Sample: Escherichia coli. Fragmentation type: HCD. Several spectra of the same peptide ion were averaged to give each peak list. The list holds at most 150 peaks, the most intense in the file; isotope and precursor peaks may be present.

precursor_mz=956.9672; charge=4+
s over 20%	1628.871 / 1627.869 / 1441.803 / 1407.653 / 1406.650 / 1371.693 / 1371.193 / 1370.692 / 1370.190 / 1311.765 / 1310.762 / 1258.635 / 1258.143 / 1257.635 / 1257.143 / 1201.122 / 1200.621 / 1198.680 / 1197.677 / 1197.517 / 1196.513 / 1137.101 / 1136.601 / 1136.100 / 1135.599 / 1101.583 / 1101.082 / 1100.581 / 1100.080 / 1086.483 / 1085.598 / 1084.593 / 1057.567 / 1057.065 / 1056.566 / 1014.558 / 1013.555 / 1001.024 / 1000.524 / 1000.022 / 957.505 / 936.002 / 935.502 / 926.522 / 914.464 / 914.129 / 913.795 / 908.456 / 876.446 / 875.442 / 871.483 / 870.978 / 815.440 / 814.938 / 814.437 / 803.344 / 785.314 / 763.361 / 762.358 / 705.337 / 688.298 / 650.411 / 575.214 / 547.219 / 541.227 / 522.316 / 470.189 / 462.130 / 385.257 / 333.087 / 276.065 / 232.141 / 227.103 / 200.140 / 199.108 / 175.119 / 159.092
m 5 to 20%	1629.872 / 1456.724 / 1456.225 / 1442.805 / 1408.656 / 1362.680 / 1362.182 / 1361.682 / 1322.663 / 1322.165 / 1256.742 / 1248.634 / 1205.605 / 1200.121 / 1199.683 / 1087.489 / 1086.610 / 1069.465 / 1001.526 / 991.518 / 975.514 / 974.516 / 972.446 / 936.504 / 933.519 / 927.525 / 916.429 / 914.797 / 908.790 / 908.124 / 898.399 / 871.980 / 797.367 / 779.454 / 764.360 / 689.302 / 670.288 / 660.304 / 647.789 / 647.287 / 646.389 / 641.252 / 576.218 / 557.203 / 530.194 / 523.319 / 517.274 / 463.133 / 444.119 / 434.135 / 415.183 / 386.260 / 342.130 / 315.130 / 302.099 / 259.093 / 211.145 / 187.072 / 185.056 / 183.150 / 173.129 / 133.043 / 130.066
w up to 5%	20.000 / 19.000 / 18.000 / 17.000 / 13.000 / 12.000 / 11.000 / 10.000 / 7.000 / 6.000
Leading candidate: C(cam)DGEIINIGNPENEASIEELGEMLLASFEKHPLR
Chance of being right: 99%
Monoisotopic mass: 3823.8397 Da | Matched intensity: 79% | Backbone bonds with an ion: 27 of 33 | Taxon: Escherichia coli
Labelled peaks:
ion	m/z
b4	462.130
y19^2+ M+1	1100.581
y3	385.257
y9	1084.593
b5	575.214
y24^2+ M+1	1370.692
y20^2+ M+1	1136.100
y17^2+ M+1	1000.524
y19^2+	1100.080
y4	522.316
int. PE	227.103
y22^2+ M+1	1257.635
y17^2+	1000.022
y8	1013.555
y19^2+ M+2	1101.082
y24^2+ M+2	1371.193
y10	1197.677
y20^2+	1135.599
y20^2+ M+2	1136.601
y22^2+ M+2	1258.143
y9 M+1	1085.598
y17^2+ M+2	1001.024
y14^2+	814.437
y24^3+ M+1	914.129
y14^2+ M+1	814.938
b2	276.065
y22^2+	1257.143
y18^2+ M+1	1057.065
y24^2+	1370.190
int. PENE	470.189
b6	688.298
y24^3+ M+2	914.464
y10 M+1	1198.680
int. PE-CO	199.108
y8 M+1	1014.558
y1	175.119
y24^2+ M+3	1371.693
y14	1627.869
y18^2+	1056.566
y16^2+	935.502
b3	333.087
y5	650.411
y16^2+ M+1	936.002
y21^2+ M+1	1200.621
y11	1310.762
y14 M+1	1628.871
y15^2+ M+1	871.483
y15^2+	870.978
y19^2+ M+3	1101.583
y24^3+	913.795
y18^2+ M+2	1057.567
y7	926.522
y22^2+ M+3	1258.635
b7-NH3	785.314
a5	547.219
int. PENEA	541.227
y14^2+ M+2	815.440
y12	1441.803
b10	1086.483
y20^2+ M+3	1137.101
y11 M+1	1311.765
y21^2+ M+2	1201.122
y21^2+	1200.121
b5 M+1	576.218
y17^2+ M+3	1001.526
b8-NH3	898.399
y24^3+ M+3	914.797
b4-H2O	444.119
b4 M+1	463.133
b5-H2O	557.203
int. PL-CO	183.150
y12 M+1	1442.805
y16^2+ M+2	936.504
y4 M+1	523.319
a1	133.043
y3 M+1	386.260
y6	779.454
a4	434.135
int. DGEI	415.183
y24-NH3^2+ M+1	1362.182
int. PL	211.145
int. GE	187.072
y24-NH3^2+	1361.682
y15^2+ M+2	871.980
y14 M+2	1629.872
int. NEA	315.130
int. DGE	302.099
b10 M+1	1087.489
y9 M+2	1086.610
int. EE	259.093
y7 M+1	927.525
b9	972.446
a6	660.304
b10-NH3	1069.465
b6-H2O	670.288
b6 M+1	689.302
y22-NH3^2+	1248.634
y24-NH3^2+ M+2	1362.680
y10 M+2	1199.683